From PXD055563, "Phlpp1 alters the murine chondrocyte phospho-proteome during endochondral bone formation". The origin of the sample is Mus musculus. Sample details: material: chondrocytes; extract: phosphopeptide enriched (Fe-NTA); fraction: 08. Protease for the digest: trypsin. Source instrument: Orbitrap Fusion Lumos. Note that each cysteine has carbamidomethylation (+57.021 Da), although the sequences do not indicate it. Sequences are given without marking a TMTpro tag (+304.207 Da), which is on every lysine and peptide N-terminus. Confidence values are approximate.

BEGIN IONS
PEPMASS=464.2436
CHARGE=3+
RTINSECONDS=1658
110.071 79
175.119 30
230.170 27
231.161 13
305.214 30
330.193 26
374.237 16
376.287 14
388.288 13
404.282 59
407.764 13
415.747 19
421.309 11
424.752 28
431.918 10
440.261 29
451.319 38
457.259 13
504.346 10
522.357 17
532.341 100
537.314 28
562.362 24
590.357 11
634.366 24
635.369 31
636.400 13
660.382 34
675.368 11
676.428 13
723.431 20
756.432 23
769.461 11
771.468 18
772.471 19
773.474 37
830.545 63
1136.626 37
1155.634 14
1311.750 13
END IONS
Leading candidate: RES[+79.9663]PPPPAR [firm]
Mods: phosphorylation on S3
Formula: C51[13C]7H97N16[15N]2O19P
Calculated monoisotopic mass: 1389.7091 Da
Precursor error: -0.1 ppm
Bonds covered: 6 of 8
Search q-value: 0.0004
Protein's organism: Mus musculus
Marked peaks:
y1	175.119
b1 2+	231.161
tag ion	305.214
b3-H3PO4 2+	330.193
y4	440.261
y5	537.314
a2	562.362
b2	590.357
y6	634.366
b4-H3PO4	756.432